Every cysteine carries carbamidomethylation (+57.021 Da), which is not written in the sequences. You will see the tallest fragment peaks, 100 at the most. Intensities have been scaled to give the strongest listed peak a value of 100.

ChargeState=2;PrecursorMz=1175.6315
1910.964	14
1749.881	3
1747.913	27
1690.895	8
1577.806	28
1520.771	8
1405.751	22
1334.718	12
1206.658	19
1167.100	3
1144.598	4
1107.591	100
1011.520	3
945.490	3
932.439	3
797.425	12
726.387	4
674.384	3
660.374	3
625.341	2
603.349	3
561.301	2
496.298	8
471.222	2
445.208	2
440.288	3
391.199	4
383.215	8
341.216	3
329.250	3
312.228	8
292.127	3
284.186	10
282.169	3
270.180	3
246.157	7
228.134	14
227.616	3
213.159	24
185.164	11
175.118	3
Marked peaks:
175.118,y1+ +R
246.157,y2+ +A
383.215,y3+ +H
496.298,y4+ +L
625.341,y5+ +E
726.387,y6+ +T
797.425,y7+ +A
1107.591,y10+ +PNV
1206.658,y11+ +V
1334.718,y12+ +Q
1405.751,y13+ +A
1520.771,y14+ +D
1577.806,y15+ +G
1690.895,y16+ +L
1747.913,y17+ +G
1910.964,y18+ +Y
213.159,b2+ +VL
312.228,b3+ +V
440.288,b4+ +Q
603.349,b5+ +Y
660.374,b6+ +G
945.490,b9+ +LGD
1144.598,b11+ +AQ
185.164,a2+
1167.100,precursor-NH3++
228.134,int. VQ
292.127,int. QY
341.216,int. LVQ
391.199,int. VQY
Match: VLVQYGLGDAQVPNVATELHAR
Match confidence: 99%
Modified residues: none; Monoisotopic mass: 2349.2441 Da; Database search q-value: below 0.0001; Species: Myxococcus xanthus; Order not shown by the fragments: V1-L2, P13-V15

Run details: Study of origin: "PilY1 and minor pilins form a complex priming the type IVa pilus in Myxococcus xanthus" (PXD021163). The biological material was derived from Myxococcus xanthus DK 1622. Experimental condition: strain: DK1622 derivative. Protease for the digest: trypsin. MS used: Q Exactive.